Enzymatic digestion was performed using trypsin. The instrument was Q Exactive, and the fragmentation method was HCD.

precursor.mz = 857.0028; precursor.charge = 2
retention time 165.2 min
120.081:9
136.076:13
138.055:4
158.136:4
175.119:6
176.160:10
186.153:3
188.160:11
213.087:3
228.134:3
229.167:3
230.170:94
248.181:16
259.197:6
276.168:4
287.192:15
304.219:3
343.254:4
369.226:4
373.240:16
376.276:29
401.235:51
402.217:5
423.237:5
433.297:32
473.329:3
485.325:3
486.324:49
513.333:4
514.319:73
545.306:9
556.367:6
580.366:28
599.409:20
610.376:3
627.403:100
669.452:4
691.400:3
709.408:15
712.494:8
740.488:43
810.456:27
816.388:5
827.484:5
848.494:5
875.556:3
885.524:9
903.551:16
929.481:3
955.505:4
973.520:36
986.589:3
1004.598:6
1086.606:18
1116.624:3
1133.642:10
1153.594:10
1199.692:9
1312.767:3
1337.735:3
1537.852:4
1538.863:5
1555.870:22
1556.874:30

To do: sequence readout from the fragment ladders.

The 2+ precursor at m/z 857.0028 corresponds to a neutral mass of 1711.991 Da.

Starting from water plus a proton (19.018), the y series reads from the C-terminus:
y1 376.276: +357.258 = K(+229.16)
y2 433.297: +57.021 = G
y3 580.366: +147.069 = F
y4 709.408: +129.042 = E
y5 810.456: +101.048 = T
y6 973.520: +163.064 = Y
y7 1086.606: +113.086 = L/I
y8 1199.692: +113.086 = L/I
y9 1312.767: +113.075 = L/I
How far from the last y ion to MH+? 400.23 = possibly G + N, after taking off the terminal +229.16

b-ion ladder, read starting at the N-terminus, from a single proton (1.007):
b1 287.192: +286.185 = G with the terminal +229.16
b2 401.235: +114.043 = N
b3 514.319: +113.084 = L/I
b4 627.403: +113.084 = L/I
b5 740.488: +113.085 = L/I
b6 903.551: +163.063 = Y
b7 1004.598: +101.047 = T
b8 1133.642: +129.044 = E
b10 1337.735: +204.093 = possibly F + G
The gap from the last b ion to the whole peptide (MH+, less water) is 357.25, which corresponds to K(+229.16)

The spectrum matches (tmt)-GNLLIYTEFGK(tmt), whose calculated mass is 1711.991 Da. Caveat: nothing in these steps tells L from I.

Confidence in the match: confident, 99%
Matched peaks:
y1 376.276
y2 433.297
y3 580.366
y4 709.408
y5 810.456
y6 973.520
y7 1086.606
y8 1199.692
y9 1312.767
b1 287.192
b2 401.235
b3 514.319
b4 627.403
b5 740.488
b6 903.551
b7 1004.598
b8 1133.642
b10 1337.735
y4-H2O 691.400
y6-H2O 955.505
b4-NH3 610.376
b7-H2O 986.589
b8-NH3 1116.624
a1 259.197
a2 373.240
a3 486.324
a4 599.409
a5 712.494
a6 875.556
p-NH3^2+ 848.494
internal NL 228.134
imm(F) 120.081
imm(Y) 136.076
whole tag 230.170